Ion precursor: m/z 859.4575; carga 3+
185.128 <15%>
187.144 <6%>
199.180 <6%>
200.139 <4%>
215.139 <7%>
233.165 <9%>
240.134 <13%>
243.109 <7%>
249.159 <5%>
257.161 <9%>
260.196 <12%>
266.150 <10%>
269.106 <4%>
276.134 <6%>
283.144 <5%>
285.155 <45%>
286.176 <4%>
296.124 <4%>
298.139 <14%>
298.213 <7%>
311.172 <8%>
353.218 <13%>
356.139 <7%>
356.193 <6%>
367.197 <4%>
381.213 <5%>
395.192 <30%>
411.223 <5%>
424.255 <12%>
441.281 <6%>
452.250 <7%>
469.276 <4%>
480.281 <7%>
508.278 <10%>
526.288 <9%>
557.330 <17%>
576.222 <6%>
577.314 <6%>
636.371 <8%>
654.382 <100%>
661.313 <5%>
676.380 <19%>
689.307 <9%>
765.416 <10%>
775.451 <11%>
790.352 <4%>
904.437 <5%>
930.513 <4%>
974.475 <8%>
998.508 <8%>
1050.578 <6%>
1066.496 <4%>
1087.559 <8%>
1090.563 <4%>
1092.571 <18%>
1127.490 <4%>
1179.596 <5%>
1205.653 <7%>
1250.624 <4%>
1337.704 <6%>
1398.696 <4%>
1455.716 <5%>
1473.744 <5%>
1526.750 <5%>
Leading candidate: GNLLALTLGYSHMIYFQPPAEIK
ID confidence: 90%
Modified residues: none
Elemental formula: C121H186N28O32S
Cleavages seen: 8 of 22
Protein match: Large ribosomal subunit protein uL6 (rplF, Q8KAI6)
Position in protein: 100-122
Protein's organism: Chlorobaculum tepidum
Measured neutral mass: 2575.351 Da
Stretches of unproven order: G1-L3, L4-A5, L6-S11, H12-M13, Y15-Q17, P19-E21, I22-K23
Explained peaks: 654.38 y6 | 285.16 b3 | 395.19 internal-PPAE | 1092.57 y9 | 557.33 y5 | 298.14 internal-PAE | 260.20 y2 | 266.15 internal-PPA | 765.42 y7-NH3 | 508.28 internal-PPAEI | 257.16 a3 | 636.37 y6-H2O | 1205.65 y10 | 298.21 internal-LLA | 452.25 b5-NH3 | 356.14 internal-SHM | 441.28 a5 | 411.22 internal-PAEI | 381.21 b4-NH3 | 1473.74 y12 | 286.18 internal-ALT | 469.28 b5

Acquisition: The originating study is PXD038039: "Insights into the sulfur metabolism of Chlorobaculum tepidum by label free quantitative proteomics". Species: Chlorobaculum tepidum TLS. Conditions of this sample: material: whole cell lysate; time: 40 hours post incubation. Protein digestion was performed with trypsin. These are HCD spectra.